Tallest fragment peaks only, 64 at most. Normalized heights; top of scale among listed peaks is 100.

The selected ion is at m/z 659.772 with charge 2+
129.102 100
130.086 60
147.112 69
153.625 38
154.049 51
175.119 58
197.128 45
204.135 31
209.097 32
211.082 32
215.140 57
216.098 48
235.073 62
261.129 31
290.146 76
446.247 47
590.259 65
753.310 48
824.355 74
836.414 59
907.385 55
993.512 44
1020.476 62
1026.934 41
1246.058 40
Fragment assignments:
ion	m/z
y1	175.119
y2	290.146
y5	590.259
y6	753.310
y7	824.355
b2	235.073
y8-64	907.385
y9-64	1020.476
Putative IDs:
1. SM[Oxidation]IM[Oxidation]AYGQDDR (0.99)
Chemical formula: C52H83N15O21S2 | Explained intensity: 38% | Bonds covered: 6 of 10 | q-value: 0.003 | Observed mass: 1317.529 Da

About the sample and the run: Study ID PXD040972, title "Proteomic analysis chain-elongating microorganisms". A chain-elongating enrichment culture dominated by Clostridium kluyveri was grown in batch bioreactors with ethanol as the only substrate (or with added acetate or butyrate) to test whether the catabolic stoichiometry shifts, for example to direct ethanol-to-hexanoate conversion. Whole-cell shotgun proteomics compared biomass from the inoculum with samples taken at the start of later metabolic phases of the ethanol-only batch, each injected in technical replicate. Recorded for this sample: organism: Clostridium kluyveri-dominated enrichment culture; material: cell pellet; medium: mineral medium. The peptides result from digestion with trypsin. Instrument and fragmentation method: Q Exactive, HCD.